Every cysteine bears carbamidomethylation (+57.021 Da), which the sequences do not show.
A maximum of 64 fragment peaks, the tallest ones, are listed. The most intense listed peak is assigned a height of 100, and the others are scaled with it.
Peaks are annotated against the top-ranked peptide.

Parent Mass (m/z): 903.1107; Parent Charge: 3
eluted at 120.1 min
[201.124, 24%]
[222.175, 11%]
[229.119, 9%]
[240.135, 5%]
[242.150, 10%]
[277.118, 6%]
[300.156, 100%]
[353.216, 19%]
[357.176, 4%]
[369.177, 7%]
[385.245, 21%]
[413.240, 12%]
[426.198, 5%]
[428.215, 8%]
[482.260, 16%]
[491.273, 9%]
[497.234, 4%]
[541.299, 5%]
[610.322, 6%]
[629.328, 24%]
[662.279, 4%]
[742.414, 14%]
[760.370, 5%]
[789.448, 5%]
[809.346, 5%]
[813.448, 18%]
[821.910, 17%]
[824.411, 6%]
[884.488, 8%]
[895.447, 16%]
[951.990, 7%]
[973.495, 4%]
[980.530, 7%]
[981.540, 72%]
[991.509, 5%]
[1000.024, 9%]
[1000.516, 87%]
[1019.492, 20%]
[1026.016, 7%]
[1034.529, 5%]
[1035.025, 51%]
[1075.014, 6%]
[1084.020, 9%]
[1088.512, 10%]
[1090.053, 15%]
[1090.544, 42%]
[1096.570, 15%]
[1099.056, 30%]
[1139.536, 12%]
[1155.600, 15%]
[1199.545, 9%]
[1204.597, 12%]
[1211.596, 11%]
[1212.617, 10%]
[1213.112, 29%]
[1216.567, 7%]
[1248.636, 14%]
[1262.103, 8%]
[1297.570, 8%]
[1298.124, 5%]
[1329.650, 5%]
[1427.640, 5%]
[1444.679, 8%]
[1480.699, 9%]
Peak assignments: 222.175 (y2 +AK[+4.0251]); 353.216 (y3 +M); 482.260 (y4 +E); 629.328 (y5 +F); 742.414 (y6 +L); 813.448 (y7 +A); 884.488 (y8 +A); 981.540 (y9 +P); 491.273 (y9++); 1096.570 (y10 +D); 1211.596 (y11 +D); 1480.699 (y14 +GPD); 821.910 (y15++ +R[+6.0201]); 895.447 (y16++ +F); 951.990 (y17++ +L); 1000.516 (y18++ +P); 1084.020 (y19++ +S[+79.9663]); 1204.597 (y21++ +LQ); 1262.103 (y22++ +D); 300.156 (b3 +IAD); 413.240 (b4 +L); 541.299 (b5 +Q); 991.509 (y18-H2O++); 1035.025 (y19-H3PO4++); 1075.014 (y19-H2O++); 1099.056 (y20-H3PO4++); 1139.536 (y20-NH3++); 1155.600 (y21-H3PO4++); 1213.112 (y22-H3PO4++); 1248.636 (y23-H3PO4++); 610.322 (b6-H3PO4); 385.245 (a4); 201.124 (int(DL-CO)); 229.119 (int(DL)); 240.135 (int(PAA)); 242.150 (int(LQ)); 277.118 (int(FE)); 357.176 (int(DLQ)); 428.215 (int(ADLQ))
Top candidate: IADLQS[+79.9663]PLFR[+6.0201]GPDDDPAALFEMAK[+4.0251]
Est. probability: 99%
Mods: phosphorylation on S6, a heavy SILAC label on R10 and a SILAC label on K24
Calculated monoisotopic mass: 2706.3010 Da
Backbone bonds with an ion: 19 of 23
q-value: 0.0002
Source protein: Sacsin (SACS, Q9NZJ4)
Position in protein: 1774-1797
Protein's organism: Homo sapiens
Neutral mass: 2706.310 Da
Residues the ladder does not order: I1-A2, G11-D13, A23-K24

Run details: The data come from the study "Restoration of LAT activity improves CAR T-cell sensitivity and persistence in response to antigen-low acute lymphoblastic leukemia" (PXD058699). organism=Homo sapiens. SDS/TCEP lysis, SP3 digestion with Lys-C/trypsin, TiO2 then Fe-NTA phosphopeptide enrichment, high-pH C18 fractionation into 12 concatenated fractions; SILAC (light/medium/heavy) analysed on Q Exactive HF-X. Sample details: strain: Jurkat (CD22BBz CAR clone) co-incubated with NALM6; material: cells; time: 15 min co-incubation; extract: phosphopeptides (TiO2 and Fe-NTA enrichment); fraction: high pH fraction 11. The peptides come from proteins digested with trypsin. Instrument = Q Exactive HF-X; fragmentation = HCD.